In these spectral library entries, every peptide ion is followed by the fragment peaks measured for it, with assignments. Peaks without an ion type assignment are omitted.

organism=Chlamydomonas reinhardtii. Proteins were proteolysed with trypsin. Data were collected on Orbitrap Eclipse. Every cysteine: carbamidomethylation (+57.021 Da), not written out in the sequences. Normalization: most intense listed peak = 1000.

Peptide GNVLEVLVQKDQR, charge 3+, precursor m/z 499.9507
155.045 / 181 "b2-NH3"
172.072 / 651 "b2"
175.119 / 57 "y1"
185.165 / 110 "VL-CO internal"
201.123 / 78 "EV-CO internal"
211.108 / 224 "EV-H2O internal"
213.160 / 80 "VL internal"
215.139 / 58 "LE-CO internal"
228.134 / 780 "VQ internal"
229.118 / 73 "EV internal"
243.134 / 150 "LE internal"
271.140 / 206 "b3"
303.177 / 534 "y2"
341.218 / 154 "LVQ internal"
342.202 / 125 "VLE internal"
387.216 / 86 "y6^2"
443.759 / 112 "y7^2"
493.293 / 242 "y8^2"
546.299 / 75 "y4"
548.809 / 138 "y9-H2O^2"
557.814 / 834 "y9^2"
614.356 / 1000 "y10^2"
663.890 / 354 "y11^2"
674.358 / 189 "y5"
773.425 / 218 "y6"
886.509 / 153 "y7"
Chance of being right: 0.99

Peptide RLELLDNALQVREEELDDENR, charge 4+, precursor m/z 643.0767
399.235 / 196 "b3"
463.259 / 374 "b8^2"
512.319 / 482 "b4"
533.230 / 218 "y4"
625.405 / 221 "b5"
648.258 / 538 "y5"
702.322 / 411 "y11^2"
740.428 / 413 "b6"
757.347 / 389 "y12-H2O^2"
766.352 / 1000 "y12^2"
822.895 / 997 "y13^2"
854.473 / 330 "b7"
904.977 / 265 "b15^2"
905.480 / 390 "b15^2 iso1"
915.434 / 241 "y15^2"
925.509 / 251 "b8"
Chance of being right: 0.99